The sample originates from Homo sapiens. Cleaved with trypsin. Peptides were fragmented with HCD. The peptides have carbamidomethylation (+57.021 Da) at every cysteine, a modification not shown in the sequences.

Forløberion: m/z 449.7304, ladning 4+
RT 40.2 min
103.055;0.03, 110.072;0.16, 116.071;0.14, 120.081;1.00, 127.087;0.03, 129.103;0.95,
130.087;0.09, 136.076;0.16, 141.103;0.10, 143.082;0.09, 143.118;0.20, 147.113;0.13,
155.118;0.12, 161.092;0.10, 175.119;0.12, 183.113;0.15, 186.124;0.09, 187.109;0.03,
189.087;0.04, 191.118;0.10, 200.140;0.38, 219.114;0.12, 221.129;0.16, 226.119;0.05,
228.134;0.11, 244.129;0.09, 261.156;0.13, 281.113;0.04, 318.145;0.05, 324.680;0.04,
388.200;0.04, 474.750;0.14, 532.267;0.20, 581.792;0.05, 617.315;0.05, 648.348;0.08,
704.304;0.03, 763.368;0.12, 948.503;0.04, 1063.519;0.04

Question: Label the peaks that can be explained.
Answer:
120.081  immonium F
129.103  y1-H2O+
200.140  a2+
532.267  y9++
474.750  y8++
261.156  y2+
147.113  y1+
219.114  int FA
228.134  b2+
161.092  int ST-CO
191.118  int FA-CO
130.087  y1-NH3+
244.129  y2-NH3+
186.124  int GK
648.348  y5+
617.315  y11++
581.792  y10++
1063.519  y9+
189.087  int ST
324.680  y5++
388.200  y10+++

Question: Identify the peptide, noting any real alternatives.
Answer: NLSTFAVDGKDCKVNK (firm)

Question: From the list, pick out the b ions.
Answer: b2.

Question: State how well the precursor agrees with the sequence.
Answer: Since the calculated m/z is 449.7306, the error works out to -0.5 ppm.